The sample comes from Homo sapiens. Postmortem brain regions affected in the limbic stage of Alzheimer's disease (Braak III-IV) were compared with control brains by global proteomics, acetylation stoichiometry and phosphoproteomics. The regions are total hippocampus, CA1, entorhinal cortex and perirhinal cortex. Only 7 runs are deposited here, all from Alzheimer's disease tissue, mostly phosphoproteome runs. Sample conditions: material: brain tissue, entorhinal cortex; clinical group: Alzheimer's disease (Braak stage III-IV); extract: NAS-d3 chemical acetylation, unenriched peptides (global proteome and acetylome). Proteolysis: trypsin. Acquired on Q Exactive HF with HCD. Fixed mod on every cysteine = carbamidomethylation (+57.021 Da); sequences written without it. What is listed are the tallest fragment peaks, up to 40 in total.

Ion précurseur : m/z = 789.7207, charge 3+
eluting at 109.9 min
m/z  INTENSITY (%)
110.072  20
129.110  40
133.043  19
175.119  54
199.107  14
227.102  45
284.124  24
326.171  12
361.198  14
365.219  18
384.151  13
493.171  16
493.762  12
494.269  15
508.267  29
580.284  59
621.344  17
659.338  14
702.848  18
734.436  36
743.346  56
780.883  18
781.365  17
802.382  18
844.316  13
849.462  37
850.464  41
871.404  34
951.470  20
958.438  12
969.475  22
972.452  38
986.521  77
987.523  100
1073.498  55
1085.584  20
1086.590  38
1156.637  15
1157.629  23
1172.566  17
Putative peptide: QPALSAACLGPEVTTQYGGQYR
Reliability: probable
Molecular formula: C102H159N29O34S; Calculated monoisotopic mass: 2366.1325 Da; Protein match: Acylamino-acid-releasing enzyme (APEH, P13798); Position in protein: 23-44; Order taken from the database: Q1-G10, P11-E12, G18-Y21
Assignments:
  580.284 y5
  743.346 y6
  1073.498 y9
  175.119 y1
  972.452 y8
  871.404 y7
  284.124 internal GPE
  969.475 b10
  951.470 b10-H2O
  133.043 immonium C(cam)
  1172.566 y10
  781.365 b8-H2O
  326.171 internal PEV